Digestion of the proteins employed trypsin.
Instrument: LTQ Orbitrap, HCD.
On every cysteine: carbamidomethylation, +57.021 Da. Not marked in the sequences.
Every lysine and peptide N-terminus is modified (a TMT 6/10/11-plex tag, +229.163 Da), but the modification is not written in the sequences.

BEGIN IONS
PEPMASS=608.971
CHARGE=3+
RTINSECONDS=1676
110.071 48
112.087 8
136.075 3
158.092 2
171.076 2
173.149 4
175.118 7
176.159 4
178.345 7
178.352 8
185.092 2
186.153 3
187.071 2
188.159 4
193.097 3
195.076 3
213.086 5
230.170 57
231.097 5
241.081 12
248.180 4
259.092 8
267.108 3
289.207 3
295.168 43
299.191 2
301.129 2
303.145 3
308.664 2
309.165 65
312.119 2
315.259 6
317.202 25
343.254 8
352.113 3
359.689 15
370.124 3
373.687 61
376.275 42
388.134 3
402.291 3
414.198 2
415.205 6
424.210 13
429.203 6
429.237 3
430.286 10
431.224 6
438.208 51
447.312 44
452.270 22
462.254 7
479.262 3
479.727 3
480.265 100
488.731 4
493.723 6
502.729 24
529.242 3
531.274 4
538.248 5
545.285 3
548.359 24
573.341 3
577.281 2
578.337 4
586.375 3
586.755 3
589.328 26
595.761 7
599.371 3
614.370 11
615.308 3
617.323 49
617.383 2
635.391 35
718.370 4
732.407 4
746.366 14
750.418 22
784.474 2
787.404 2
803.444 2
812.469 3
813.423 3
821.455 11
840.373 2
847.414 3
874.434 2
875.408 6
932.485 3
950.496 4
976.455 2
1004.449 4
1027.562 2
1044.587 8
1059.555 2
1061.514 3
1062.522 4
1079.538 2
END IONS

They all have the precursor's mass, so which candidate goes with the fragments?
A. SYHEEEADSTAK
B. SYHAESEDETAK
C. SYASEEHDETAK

The answer is A.

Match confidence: almost certain
Annotated peaks: [(110.071, "immonium H"), (136.075, "immonium Y"), (187.071, "AD internal"), (230.170, "intact tag"), (231.097, "EE-CO internal"), (241.081, "EE-H2O internal"), (259.092, "EE internal"), (267.108, "HE internal"), (289.207, "a1"), (301.129, "YH internal"), (309.165, "b3 2+"), (317.202, "b1"), (370.124, "EEE-H2O internal"), (373.687, "b4 2+"), (376.275, "y1"), (388.134, "EEE internal"), (429.203, "b5-H2O 2+"), (430.286, "y2-NH3"), (438.208, "b5 2+"), (447.312, "y2"), (452.270, "a2"), (462.254, "b2-H2O"), (480.265, "b2"), (493.723, "b6-H2O 2+"), (502.729, "b6 2+"), (529.242, "b7-H2O 2+"), (531.274, "y8-H2O 2+"), (538.248, "b7 2+"), (548.359, "y3"), (586.755, "b8-H2O 2+"), (589.328, "a3"), (595.761, "b8 2+"), (617.323, "b3"), (617.383, "y4-H2O"), (635.391, "y4"), (718.370, "a4"), (732.407, "y5-H2O"), (746.366, "b4"), (750.418, "y5"), (803.444, "y6-H2O"), (821.455, "y6"), (847.414, "a5"), (875.408, "b5"), (932.485, "y7-H2O"), (950.496, "y7"), (976.455, "a6"), (1004.449, "b6"), (1062.522, "y8-NH3"), (1079.538, "y8")]